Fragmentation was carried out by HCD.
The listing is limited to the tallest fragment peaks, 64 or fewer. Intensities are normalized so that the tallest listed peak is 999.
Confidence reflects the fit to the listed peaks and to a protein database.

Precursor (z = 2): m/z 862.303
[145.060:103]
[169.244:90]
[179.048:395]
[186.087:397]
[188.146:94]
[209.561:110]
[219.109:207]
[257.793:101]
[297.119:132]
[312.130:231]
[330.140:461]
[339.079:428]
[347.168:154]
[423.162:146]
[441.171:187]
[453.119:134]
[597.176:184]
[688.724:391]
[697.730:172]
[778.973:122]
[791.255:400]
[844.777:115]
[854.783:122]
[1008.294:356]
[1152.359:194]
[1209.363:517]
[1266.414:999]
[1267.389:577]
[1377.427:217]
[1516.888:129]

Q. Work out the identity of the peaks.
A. y1 at 179.048, y2 at 339.079, y4 at 453.119, y6 at 597.176, y8 at 791.255, y10 at 1008.294, y12 at 1152.359, y13 at 1209.363, y14 at 1266.414, y15^2+ at 697.730, b2 at 145.060, b4 at 330.140, y15-NH3 at 1377.427, y15-H2O^2+ at 688.724, b4-H2O at 312.130, b5-NH3 at 441.171, internal-GQ at 186.087

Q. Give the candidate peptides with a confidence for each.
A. GSGQQGGGSGC[+57.0215]GHGSGGC[+57.0215]C[+57.0215] - 0.99

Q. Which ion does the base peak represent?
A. m/z: 1266.414 | Ion: y14 | Description: the last 14 residues (GGGSGCGHGSGGCC), charge 1+

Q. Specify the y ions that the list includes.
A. y1, y2, y4, y6, y8, y10, y12, y13, y14 and y15.